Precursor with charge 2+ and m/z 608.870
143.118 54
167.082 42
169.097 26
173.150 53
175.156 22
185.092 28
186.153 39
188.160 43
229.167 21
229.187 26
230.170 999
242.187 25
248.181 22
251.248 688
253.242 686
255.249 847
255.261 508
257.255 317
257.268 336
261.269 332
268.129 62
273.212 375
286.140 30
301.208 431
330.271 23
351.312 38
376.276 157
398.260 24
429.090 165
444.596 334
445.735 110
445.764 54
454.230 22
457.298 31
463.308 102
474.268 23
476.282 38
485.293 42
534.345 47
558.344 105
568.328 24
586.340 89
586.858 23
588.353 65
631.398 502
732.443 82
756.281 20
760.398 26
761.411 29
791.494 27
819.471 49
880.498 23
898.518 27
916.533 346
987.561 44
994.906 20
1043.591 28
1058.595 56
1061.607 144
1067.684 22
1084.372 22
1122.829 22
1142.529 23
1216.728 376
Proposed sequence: (+229.16)-APSTPASK(+229.16)
Estimated probability: 99%
Modified residues: a TMT 6/10/11-plex tag on the N-terminus and a TMT 6/10/11-plex tag on K8; Formula: C48[13C]8H95N11[15N]2O16; Monoisotopic mass: 1215.7229 Da; Share of listed intensity explained: 42%; Bond coverage: 7 of 7; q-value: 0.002; Protein's organism: Cyprinodon variegatus
Fragment annotation:
m/z 230.170: intact tag
m/z 268.129: internal PST-H2O
m/z 273.212: a1
m/z 286.140: internal PST
m/z 301.208: b1
m/z 376.276: y1
m/z 398.260: b2
m/z 454.230: internal PSTPA
m/z 457.298: a3
m/z 463.308: y2
m/z 485.293: b3
m/z 534.345: y3
m/z 558.344: a4
m/z 568.328: b4-H2O
m/z 586.340: b4
m/z 631.398: y4
m/z 732.443: y5
m/z 819.471: y6
m/z 898.518: y7-H2O
m/z 916.533: y7
m/z 1216.728: prec

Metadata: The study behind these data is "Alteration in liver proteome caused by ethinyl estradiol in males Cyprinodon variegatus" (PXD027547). Sampled organism(s): Cyprinodon variegatus. Protease: trypsin. Mass spectrometer used: LTQ Orbitrap Elite.